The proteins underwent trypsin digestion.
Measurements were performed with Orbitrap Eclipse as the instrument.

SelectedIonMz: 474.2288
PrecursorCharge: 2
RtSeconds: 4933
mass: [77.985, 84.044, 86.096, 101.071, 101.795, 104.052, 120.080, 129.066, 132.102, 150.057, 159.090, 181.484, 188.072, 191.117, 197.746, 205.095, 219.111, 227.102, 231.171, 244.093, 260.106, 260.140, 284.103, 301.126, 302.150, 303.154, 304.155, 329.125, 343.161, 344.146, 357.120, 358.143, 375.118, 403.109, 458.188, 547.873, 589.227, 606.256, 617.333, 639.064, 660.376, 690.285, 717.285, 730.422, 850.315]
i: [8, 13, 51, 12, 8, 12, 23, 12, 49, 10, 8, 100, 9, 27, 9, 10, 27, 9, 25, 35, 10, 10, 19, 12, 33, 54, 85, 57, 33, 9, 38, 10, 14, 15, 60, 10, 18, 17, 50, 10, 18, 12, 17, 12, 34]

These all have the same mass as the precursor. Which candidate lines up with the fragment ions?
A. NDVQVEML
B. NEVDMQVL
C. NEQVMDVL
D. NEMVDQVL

Candidate B. Counting the matched b and y ions gives 1 for A, 7 for B, 4 for C and 5 for D.

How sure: 99%
Annotation: y1 at 132.102, y2 at 231.171, b2 at 244.093, b3 at 343.161, b4 at 458.188, b5 at 589.227, b6 at 717.285, internal EVD at 344.146, immonium E-H2O at 84.044, immonium L/I at 86.096, immonium Q at 101.071, immonium M at 104.052